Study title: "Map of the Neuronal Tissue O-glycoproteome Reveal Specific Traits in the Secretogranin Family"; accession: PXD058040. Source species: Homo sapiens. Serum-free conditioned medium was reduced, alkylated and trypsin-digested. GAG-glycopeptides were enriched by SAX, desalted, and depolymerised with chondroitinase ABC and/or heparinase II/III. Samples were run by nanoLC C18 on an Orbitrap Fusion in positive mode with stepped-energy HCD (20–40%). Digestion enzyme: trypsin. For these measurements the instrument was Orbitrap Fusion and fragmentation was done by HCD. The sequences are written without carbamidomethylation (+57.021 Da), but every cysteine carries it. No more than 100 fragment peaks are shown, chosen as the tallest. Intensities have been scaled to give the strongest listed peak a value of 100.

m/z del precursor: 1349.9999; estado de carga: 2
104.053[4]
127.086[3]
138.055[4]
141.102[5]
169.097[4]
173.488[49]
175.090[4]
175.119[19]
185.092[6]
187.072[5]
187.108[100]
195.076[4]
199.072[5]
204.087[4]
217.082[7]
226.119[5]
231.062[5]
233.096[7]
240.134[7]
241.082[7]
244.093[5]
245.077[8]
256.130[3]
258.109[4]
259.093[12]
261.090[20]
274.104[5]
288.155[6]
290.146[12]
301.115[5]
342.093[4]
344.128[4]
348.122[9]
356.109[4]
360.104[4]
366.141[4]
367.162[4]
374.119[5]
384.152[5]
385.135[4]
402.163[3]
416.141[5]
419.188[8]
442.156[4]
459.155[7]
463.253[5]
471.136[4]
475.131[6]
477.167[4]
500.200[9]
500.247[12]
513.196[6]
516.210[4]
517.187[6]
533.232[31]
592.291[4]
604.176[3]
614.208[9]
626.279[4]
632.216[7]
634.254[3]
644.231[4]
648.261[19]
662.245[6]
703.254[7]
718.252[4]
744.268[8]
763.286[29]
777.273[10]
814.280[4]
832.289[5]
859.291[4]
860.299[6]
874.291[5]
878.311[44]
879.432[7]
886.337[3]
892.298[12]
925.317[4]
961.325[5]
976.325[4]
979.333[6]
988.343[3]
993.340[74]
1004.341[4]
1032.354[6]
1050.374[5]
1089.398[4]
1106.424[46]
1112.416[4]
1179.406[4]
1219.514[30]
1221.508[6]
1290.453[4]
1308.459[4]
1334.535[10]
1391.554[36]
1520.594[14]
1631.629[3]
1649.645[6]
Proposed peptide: MESEGGADDSAEEGDLLDDDDNEDR - very high, 99%
Bonds covered: 21 of 24 | From protein: Heterogeneous nuclear ribonucleoproteins C1/C2 (HNRNPC, P07910) | Position in protein: 251-275 | Protein's organism: Homo sapiens
Peak identities:
ion	m/z
y_1	175.119
y_2	290.146
y_3	419.188
y_4	533.232
y_5	648.261
y_6	763.286
y_7	878.311
y_8	993.340
y_9	1106.424
y_10	1219.514
y_11	1334.535
y_12	1391.554
y_13	1520.594
y_14	1649.645
b_2	261.090
b_3	348.122
b_4	477.167
b_7	662.245
b_8	777.273
b_9	892.298
b_10	979.333
b_11	1050.374
b_12	1179.406
b_13	1308.459
y_3-NH3	402.163
y_4-NH3	516.210
y_7-H2O	860.299
y_9-NH3	1089.398
y_14-H2O	1631.629
b_4-H2O	459.155
b_7-H2O	644.231
b_9-H2O	874.291
b_10-H2O	961.325
b_11-H2O	1032.354
b_13-H2O	1290.453
a_2	233.096
a_7	634.254
internal-EG	187.072
internal-ES-H2O	199.072
internal-ES	217.082
internal-DD	231.062
internal-EE-H2O	241.082
internal-NE	244.093
internal-ED	245.077
internal-EE	259.093
internal-SEG	274.104
internal-GGAD	301.115
imm(M)	104.053